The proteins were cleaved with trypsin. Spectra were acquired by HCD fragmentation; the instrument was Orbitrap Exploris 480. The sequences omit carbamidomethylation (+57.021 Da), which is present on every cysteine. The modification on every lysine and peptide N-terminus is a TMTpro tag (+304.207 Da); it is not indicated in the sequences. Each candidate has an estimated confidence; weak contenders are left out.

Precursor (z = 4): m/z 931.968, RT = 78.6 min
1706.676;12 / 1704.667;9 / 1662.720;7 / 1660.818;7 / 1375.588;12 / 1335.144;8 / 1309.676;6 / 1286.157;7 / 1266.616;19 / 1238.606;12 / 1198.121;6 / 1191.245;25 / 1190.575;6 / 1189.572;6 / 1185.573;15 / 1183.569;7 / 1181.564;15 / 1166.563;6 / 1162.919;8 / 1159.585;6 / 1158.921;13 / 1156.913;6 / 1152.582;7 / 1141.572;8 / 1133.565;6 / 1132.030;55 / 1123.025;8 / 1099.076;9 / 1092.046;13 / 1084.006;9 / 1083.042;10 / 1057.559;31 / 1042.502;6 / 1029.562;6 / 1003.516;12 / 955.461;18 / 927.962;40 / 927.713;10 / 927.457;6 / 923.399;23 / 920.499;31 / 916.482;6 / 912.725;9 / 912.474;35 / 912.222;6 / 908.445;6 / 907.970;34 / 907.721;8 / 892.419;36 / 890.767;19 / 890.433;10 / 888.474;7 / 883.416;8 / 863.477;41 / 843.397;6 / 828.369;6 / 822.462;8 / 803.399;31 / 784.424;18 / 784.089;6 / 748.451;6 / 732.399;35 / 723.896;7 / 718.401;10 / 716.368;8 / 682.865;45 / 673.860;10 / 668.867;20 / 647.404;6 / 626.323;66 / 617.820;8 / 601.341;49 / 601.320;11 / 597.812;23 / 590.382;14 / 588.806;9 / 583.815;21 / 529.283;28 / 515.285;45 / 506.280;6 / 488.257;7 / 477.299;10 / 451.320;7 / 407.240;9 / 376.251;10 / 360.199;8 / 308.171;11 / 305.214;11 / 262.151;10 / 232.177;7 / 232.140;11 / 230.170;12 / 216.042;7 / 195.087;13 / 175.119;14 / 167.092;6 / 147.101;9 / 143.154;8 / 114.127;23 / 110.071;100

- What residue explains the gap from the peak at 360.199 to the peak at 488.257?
  That is a gap of 128.058, so it matches glutamine (Q) (residue mass 128.059).

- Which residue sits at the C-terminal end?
  Arginine, i.e. R.

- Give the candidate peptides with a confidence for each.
  ATLGTNGHHGLVPKENDY(ph)ESISDLQQGR [high]

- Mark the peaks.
  175.12 y1, 232.14 y2, 360.20 y3, 488.26 y4, 601.34 y5, 716.37 y6, 803.40 y7, 916.48 y8, 1003.52 y9, 1375.59 y11, 1132.03 y16^2, 1181.56 y17^2, 1266.62 y19^2, 1335.14 y20^2, 890.43 y20^3, 376.25 b1, 477.30 b2, 590.38 b3, 647.40 b4, 748.45 b5, 784.09 b17^3, 1123.03 y16-H2O^2, 588.81 b9-NH3^2, 673.86 b11-NH3^2, 927.46 precursor-H2O^4, 927.71 precursor-NH3^4, 308.17 internal-HGL, 407.24 internal-HGLV, 888.47 internal-PKEND, 110.07 immonium H, 216.04 immonium Y(ph), 305.21 whole tag, 890.77 y20^3 M+1, 927.96 precursor-NH3^4 M+1